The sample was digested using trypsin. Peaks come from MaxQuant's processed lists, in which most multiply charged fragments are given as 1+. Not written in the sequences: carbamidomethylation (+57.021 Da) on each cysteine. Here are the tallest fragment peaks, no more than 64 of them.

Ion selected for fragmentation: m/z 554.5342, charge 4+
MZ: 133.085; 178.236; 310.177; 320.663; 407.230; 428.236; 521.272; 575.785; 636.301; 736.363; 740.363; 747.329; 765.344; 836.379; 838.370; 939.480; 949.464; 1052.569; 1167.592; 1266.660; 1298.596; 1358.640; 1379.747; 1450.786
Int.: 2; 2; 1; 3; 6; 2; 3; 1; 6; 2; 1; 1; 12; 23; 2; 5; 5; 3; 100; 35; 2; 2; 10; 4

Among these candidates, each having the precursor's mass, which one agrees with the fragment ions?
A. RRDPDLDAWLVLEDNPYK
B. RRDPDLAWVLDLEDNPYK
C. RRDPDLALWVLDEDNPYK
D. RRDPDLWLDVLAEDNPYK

D, peptide RRDPDLWLDVLAEDNPYK. Matching b and y ions: 9 for A, 8 for B, 8 for C and 15 for D.

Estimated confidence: near certain, 99%
Annotation:
m/z 310.177: y2
m/z 320.663: b5²⁺
m/z 407.230: y3
m/z 428.236: b3
m/z 521.272: y4
m/z 575.785: b9-NH3²⁺
m/z 636.301: y5
m/z 740.363: int PDLWLD
m/z 747.329: y6-H2O
m/z 765.344: y6
m/z 836.379: y7
m/z 939.480: b7
m/z 949.464: y8
m/z 1052.569: b8
m/z 1167.592: b9
m/z 1266.660: b10
m/z 1379.747: b11
m/z 1450.786: b12